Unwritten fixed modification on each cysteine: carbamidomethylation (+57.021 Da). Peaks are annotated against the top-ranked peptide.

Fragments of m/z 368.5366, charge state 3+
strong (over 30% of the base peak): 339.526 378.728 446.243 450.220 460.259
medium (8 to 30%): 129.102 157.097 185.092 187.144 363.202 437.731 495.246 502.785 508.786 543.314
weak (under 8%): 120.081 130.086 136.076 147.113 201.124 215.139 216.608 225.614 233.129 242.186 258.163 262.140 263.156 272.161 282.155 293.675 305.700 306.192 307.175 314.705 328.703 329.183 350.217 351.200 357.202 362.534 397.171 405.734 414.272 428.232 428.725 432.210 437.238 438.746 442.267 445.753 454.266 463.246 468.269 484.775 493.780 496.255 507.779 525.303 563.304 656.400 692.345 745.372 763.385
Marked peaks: imm(Y) (136.08), a2 (157.10), b2 (185.09), GLT internal (272.16), y5 2+ (293.68), y8 3+ (307.18), y9 3+ (339.53), y6 2+ (350.22), parent-H2O 3+ (362.53), y7 2+ (378.73), y8 2+ (460.26), y4-NH3 (468.27), y9 2+ (508.79)
Peptide matches:
- SPYGLTPRGR - confident, 99%
Modified residues: none | Chemical formula: C48H78N16O14 | Precursor error: -0.3 ppm | Cleavages seen: 5 of 9
Probably mixed in: TLKAELSTDK [z=3] - y1 (147.11), b2 (215.14), y2 (262.14), b4 (414.27), y4 (450.22), b5 (543.31), y5 (563.30), b6 (656.40), y6 (692.35), y7 (763.39)

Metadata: Sample details: run type: standard. Method used for fragmentation: HCD. Material: synthetic peptides.